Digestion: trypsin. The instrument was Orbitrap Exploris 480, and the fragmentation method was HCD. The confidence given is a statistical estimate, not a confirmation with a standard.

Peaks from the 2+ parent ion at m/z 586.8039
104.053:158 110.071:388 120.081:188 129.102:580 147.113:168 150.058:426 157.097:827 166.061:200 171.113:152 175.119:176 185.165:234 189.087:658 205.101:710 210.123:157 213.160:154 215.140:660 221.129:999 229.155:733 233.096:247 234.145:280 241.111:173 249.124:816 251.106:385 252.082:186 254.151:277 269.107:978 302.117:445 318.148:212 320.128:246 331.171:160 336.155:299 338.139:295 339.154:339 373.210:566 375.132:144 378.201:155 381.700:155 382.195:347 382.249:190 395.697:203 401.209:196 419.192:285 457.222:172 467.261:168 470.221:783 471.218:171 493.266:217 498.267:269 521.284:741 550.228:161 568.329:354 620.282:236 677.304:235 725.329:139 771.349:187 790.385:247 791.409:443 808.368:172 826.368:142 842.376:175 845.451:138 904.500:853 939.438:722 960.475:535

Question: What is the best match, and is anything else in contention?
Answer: {"MHLEDVTISK": 0.99}

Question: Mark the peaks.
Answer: 147.113 = y1 | 234.145 = y2 | 791.409 = y7 | 904.500 = y8 | 521.284 = y9++ | 269.107 = b2 | 382.195 = b3 | 725.329 = b6 | 129.102 = y1-H2O | 808.368 = b7-H2O | 241.111 = a2 | 104.053 = Imm-M | 110.071 = Imm-H

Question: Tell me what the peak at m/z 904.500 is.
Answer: The peak at m/z 904.500 comes from y8, that is, the last 8 residues (LEDVTISK), charge 1+.

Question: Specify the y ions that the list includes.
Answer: y1, y2, y7, y8 and y9.